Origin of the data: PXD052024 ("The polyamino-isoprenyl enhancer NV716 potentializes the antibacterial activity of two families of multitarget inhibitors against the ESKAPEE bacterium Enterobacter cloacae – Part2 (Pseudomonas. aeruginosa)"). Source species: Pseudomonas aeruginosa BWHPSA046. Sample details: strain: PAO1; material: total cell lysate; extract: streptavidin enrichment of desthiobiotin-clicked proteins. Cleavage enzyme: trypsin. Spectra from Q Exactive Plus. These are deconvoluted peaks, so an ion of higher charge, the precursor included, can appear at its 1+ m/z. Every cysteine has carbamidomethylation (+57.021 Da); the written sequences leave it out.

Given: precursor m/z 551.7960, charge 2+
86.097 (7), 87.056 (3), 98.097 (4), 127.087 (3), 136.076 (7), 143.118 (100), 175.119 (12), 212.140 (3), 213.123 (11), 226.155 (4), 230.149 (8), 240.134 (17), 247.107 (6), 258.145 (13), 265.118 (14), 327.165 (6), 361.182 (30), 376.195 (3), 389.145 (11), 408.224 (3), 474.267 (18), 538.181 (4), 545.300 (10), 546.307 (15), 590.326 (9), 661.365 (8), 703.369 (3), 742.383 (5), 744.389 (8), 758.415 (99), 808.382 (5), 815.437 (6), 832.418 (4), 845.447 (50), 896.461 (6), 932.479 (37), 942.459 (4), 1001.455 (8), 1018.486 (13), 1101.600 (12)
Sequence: KESAEQLAAR
Estimated probability: 0.80
Close rivals: EKSAEQLAAR, 0.05
Marked peaks (first sequence):
86.097 7 imm. L/I
87.056 3 unknown
98.097 4 unknown
127.087 3 unknown
136.076 7 unknown
143.118 100 unknown
175.119 12 y1
212.140 3 unknown
213.123 11 unknown
226.155 4 unknown
230.149 8 a2
240.134 17 b2-H2O
247.107 6 unknown
258.145 13 b2
265.118 14 unknown
327.165 6 b3-H2O
361.182 30 unknown
376.195 3 unknown
389.145 11 unknown
408.224 3 unknown
474.267 18 unknown
538.181 4 unknown
545.300 10 unknown
546.307 15 unknown
590.326 9 unknown
661.365 8 unknown
703.369 3 unknown
742.383 5 unknown
744.389 8 unknown
758.415 99 y7
808.382 5 unknown
815.437 6 unknown
832.418 4 unknown
845.447 50 y8
896.461 6 unknown
932.479 37 unknown
942.459 4 unknown
1001.455 8 unknown
1018.486 13 unknown
1101.600 12 unknown